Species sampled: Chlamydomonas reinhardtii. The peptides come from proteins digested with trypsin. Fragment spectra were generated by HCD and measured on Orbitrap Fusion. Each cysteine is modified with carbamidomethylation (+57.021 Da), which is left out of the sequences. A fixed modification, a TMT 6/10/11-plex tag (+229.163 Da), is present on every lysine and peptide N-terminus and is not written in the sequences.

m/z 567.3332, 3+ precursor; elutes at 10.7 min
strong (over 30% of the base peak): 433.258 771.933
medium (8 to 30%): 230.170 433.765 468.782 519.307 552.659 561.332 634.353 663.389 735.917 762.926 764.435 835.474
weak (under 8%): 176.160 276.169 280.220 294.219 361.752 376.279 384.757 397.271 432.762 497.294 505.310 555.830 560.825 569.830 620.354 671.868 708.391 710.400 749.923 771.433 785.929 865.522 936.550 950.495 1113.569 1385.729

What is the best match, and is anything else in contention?
KYDATTEGK
Confidence: 0.99

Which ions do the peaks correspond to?
intact tag	230.170
b1++	294.219
y1	376.279
b3++	433.258
b4++	468.782
b5++	519.307
b6-H2O++	560.825
parent-H2O+++	561.332
b6++	569.830
b7++	634.353
y4	663.389
y5	764.435
y6	835.474
b3	865.522
b4	936.550
y7	950.495
y8	1113.569

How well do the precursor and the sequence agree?
The calculated m/z comes out at 567.3326, for an error of +1.0 ppm.

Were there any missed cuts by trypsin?
Yes; the enzyme missed 1, after K1.

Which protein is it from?
Fructose-bisphosphate aldolase 1, chloroplastic (ALDCHL, Q42690), residues 356 to 364.